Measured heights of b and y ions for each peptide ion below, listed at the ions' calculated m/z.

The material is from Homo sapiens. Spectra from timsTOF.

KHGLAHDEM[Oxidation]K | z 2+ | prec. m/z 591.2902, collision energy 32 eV
507.304	100	b5
538.218	76	y4
675.277	58	y5
746.314	98	y6
859.398	27	y7
888.432	54	b8
916.419	63	y8
1053.478	27	y9

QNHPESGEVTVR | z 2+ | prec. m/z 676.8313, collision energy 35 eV
380.168	63	b3
660.367	25	y6
747.400	100	y7
973.495	38	y9
978.428	29	b9
1110.554	60	y10

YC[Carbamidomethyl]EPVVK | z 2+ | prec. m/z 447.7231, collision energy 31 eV
442.302	100	y4
453.144	90	b3
550.197	64	b4
571.345	49	y5
731.376	88	y6

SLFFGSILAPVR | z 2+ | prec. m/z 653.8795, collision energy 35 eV
348.192	5	b3
371.240	45	y3
442.277	45	y4
552.282	56	b5
555.361	32	y5
668.445	27	y6
752.398	47	b7
755.477	47	y7
812.499	100	y8
959.567	43	y9
1106.636	5	y10

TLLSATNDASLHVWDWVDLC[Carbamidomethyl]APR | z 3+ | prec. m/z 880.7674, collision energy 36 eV
328.223	60	b3
503.239	29	y4
587.340	48	b6
612.815	49	b12(2+)
616.324	42	y5
731.350	56	y6
777.370	57	y12(2+)
830.419	41	y7
912.946	80	y15(2+)
970.460	43	y16(2+)
1016.498	43	y8
1027.481	100	y17(2+)
1078.005	85	y18(2+)
1157.039	66	y20(2+)
1213.582	24	y21(2+)

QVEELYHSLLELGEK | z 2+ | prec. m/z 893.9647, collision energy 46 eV
276.155	59	y2
333.177	62	y3
357.177	78	b3
446.261	69	y4
486.219	89	b4
575.304	39	y5
599.304	86	b5
688.388	49	y6
801.472	41	y7
888.504	100	y8
986.458	22	b8
1025.563	37	y9
1188.626	34	y10

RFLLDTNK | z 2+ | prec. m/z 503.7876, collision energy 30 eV
304.177	38	b2
362.203	50	y3
417.261	39	b3
477.230	56	y4
530.345	56	b4
645.372	100	b5
703.398	17	y6
746.420	53	b6
850.467	32	y7
860.462	64	b7

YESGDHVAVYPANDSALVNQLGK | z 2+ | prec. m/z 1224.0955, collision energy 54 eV
445.277	73	y4
559.320	42	y5
689.253	26	b6
771.472	14	y7
788.321	91	b7
842.509	87	y8
859.358	100	b8
929.541	52	y9
958.427	64	b9
1121.490	48	b10
1489.765	64	y14
1518.650	86	b14

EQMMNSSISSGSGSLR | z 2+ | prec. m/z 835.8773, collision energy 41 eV
258.108	34	b2
389.149	61	b3
432.257	36	y4
520.189	22	b4
576.310	62	y6
634.232	57	b5
663.342	28	y7
721.264	49	b6
750.374	66	y8
863.458	11	y9
950.490	94	y10
1008.412	54	b9
1037.522	80	y11
1151.565	100	y12
1282.606	37	y13

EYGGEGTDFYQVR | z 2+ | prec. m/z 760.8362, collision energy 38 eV
274.187	61	y2
402.246	100	y3
407.156	32	b4
565.309	61	y4
712.378	26	y5
827.405	34	y6
928.452	46	y7
985.474	97	y8
1114.516	35	y9
1171.538	44	y10
1228.559	21	y11

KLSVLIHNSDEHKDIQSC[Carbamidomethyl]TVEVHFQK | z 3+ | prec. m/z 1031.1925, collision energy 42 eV
559.299	86	y4
654.455	44	b6
658.367	67	y5
791.514	68	b7
865.465	59	b15(2+)
886.478	83	y7
1147.556	13	y9
1236.658	65	b11
1332.645	100	y22(2+)
1335.669	65	b23(2+)

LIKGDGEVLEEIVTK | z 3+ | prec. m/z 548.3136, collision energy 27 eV
347.229	65	y3
359.703	65	y6(2+)
412.292	31	b4
416.245	66	y7(2+)
460.313	59	y4
463.271	93	b9(2+)
584.340	100	b6
589.356	90	y5
708.883	53	y13(2+)
713.383	71	b7
718.398	86	y6
812.451	51	b8
831.482	65	y7

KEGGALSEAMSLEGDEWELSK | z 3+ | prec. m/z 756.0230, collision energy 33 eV
347.229	48	y3
422.214	79	b9(2+)
476.271	44	y4
531.250	84	b11(2+)
546.746	68	y9(2+)
556.309	35	b6
603.288	73	y10(2+)
643.341	81	b7
652.314	100	b13(2+)
662.351	32	y5
772.384	33	b8
791.393	31	y6
843.421	68	b9
855.880	62	y15(2+)
906.420	46	y7
963.442	28	y8
974.461	59	b10
1061.493	49	b11
1092.484	56	y9
1205.568	32	y10

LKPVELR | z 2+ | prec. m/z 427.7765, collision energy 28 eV
242.186	6	b2
288.203	9	y2
417.246	20	y3
516.314	18	y4
613.367	100	y5
741.462	10	y6